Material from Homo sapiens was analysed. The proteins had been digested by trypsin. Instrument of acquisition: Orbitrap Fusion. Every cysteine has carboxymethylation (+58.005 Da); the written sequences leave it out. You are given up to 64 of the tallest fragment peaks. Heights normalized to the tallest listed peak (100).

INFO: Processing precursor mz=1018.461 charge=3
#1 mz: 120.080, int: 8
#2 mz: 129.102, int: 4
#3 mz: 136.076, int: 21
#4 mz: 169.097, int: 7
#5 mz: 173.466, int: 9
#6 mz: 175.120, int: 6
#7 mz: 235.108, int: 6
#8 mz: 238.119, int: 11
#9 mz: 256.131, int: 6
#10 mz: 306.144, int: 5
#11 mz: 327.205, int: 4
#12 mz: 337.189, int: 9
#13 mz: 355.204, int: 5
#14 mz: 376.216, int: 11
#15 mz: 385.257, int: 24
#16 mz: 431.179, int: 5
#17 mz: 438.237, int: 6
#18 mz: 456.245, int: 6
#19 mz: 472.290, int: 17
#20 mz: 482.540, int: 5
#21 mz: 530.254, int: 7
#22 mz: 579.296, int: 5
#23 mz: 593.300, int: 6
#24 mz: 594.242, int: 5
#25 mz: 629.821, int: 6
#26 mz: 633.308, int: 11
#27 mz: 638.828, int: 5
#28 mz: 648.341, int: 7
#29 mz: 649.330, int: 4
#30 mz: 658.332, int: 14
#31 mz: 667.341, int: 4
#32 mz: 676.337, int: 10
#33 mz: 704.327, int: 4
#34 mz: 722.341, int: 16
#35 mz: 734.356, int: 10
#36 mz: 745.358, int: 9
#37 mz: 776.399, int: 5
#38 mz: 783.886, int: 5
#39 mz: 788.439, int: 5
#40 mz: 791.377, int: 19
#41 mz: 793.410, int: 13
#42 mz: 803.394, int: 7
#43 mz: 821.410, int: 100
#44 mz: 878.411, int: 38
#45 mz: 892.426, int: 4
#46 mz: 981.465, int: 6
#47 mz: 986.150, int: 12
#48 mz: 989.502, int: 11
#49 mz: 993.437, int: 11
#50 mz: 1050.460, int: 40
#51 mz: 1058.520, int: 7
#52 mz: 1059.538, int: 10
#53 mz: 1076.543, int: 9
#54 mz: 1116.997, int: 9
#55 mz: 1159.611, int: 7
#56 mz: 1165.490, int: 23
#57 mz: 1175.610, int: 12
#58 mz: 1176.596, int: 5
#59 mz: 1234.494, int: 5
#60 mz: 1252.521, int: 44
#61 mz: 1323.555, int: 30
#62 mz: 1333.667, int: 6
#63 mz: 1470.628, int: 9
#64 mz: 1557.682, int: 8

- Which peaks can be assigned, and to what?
  y1 (175.120), y3 (385.257), y4 (472.290), y5 (633.308), y6 (734.356), y7 (791.377), y8 (878.411), y9 (993.437), y10 (1050.460), y11 (1165.490), y12 (1252.521), y13 (1323.555), y14 (1470.628), y22 2+ (1116.997), b5 (593.300), b6 (722.341), b7 (821.410), b9 (989.502), b10 (1076.543), b11 (1175.610), b12 2+ (638.828), b13 (1333.667), b13 2+ (667.341), b6-H2O (704.327), b7-H2O (803.394), b10-H2O (1058.520), b10-NH3 2+ (530.254), b11-H2O 2+ (579.296), b12-H2O 2+ (629.821), b13-H2O 2+ (658.332), a7 (793.410), int(PA) (169.097), int(SF) (235.108), int(PAS-H2O) (238.119), int(PAS) (256.131), int(SDVE) (431.179), int(PASVT) (456.245), immonium F (120.080), immonium Y (136.076)

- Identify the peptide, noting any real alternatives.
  {"KYSDVEVPASVTGYSFASDGDSGTCSPLR": "near certain"}

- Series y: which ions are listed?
  y1, y3, y4, y5, y6, y7, y8, y9, y10, y11, y12, y13, y14 and y22.

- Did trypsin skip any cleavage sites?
  1, C-terminal to K1.

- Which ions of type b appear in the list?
  b5, b6, b7, b9, b10, b11, b12 and b13.

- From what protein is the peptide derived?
  Alpha-adducin (ADD1, P35611), residues 406 to 434.